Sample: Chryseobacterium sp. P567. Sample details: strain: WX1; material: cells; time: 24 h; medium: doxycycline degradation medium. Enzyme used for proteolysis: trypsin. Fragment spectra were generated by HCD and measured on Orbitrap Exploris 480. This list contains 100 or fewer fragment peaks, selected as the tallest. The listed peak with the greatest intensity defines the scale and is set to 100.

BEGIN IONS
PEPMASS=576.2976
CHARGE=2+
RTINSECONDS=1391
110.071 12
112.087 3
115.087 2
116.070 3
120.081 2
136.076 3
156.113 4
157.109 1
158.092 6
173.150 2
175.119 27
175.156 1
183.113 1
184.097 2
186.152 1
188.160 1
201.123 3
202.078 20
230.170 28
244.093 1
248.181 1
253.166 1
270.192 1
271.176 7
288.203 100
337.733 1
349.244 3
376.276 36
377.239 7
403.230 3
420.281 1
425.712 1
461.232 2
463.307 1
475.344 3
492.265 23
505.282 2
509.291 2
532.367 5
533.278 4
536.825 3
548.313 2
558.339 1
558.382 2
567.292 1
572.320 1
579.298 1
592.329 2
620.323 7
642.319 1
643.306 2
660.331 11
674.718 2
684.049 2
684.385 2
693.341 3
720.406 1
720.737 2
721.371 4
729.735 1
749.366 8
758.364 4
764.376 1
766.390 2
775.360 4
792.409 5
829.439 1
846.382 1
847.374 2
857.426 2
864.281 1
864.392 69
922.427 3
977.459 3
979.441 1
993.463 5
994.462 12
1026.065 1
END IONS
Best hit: (+229.16)-FDQEDLR
Est. probability: 98%
Modified residues: a TMT 6/10/11-plex tag on the N-terminus
Bond coverage: 6 of 6
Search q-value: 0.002
Source protein: Urocanate hydratase (hutU, A0A411DMG6)
Position in protein: 322-328
Observed mass: 1150.581 Da
Order not shown by the fragments: none
Fragment assignments: y2 (288.203) | b5 (864.392) | tag ion (230.170) | y1 (175.119) | b2 (492.265) | y5 (660.331) | b4 (749.366) | y2-NH3 (271.176) | b3 (620.323) | b1 (377.239) | y1-NH3 (158.092) | a4 (721.371) | y6 (775.360) | a1 (349.244) | R-NH3 immonium (112.087) | y3 (403.230) | F immonium (120.081) | y5-NH3 (643.306) | a3 (592.329) | b5-NH3 (847.374) | b5-H2O (846.382) | internal DQ (244.093) | precursor-H2O++ (567.292) | y2-H2O (270.192) | y5-H2O (642.319) | y1-H2O (157.109)